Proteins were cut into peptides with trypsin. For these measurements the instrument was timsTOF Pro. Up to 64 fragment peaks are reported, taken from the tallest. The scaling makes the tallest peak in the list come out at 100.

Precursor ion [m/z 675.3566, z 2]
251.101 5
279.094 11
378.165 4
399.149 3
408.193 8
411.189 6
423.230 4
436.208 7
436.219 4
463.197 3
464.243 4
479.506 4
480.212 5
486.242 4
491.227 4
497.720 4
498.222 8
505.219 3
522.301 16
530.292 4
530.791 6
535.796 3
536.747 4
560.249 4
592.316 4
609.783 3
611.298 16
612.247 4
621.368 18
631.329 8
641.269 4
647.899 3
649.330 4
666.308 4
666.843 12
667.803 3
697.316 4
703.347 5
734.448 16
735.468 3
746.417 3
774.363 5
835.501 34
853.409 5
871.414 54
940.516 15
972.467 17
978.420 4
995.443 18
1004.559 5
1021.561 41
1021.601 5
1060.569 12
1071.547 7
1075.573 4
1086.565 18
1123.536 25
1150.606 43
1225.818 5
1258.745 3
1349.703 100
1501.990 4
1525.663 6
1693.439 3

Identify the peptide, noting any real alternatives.
AQEGETIVVTFR - 99%

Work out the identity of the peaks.
m/z 423.230: y3 +TFR
m/z 522.301: y4 +V
m/z 621.368: y5 +V
m/z 734.448: y6 +I
m/z 835.501: y7 +T
m/z 1021.561: y9 +GE
m/z 1150.606: y10 +E
m/z 631.329: y11-NH3(2+)
m/z 666.843: precursor-NH3(2+)
m/z 1349.703: precursor

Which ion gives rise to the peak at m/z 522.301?
m/z 522.301 is due to y4, that is, the last 4 residues (VTFR), charge 1+.

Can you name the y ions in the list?
y3, y4, y5, y6, y7, y9 and y10.

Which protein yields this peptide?
ferroxidase (A0A8C9YLB9, Sander lucioperca), residues 92 to 103; it is shared, with other genes numbering 4.

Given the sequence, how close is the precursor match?
Calc. m/z 675.3566, error 0.0 ppm.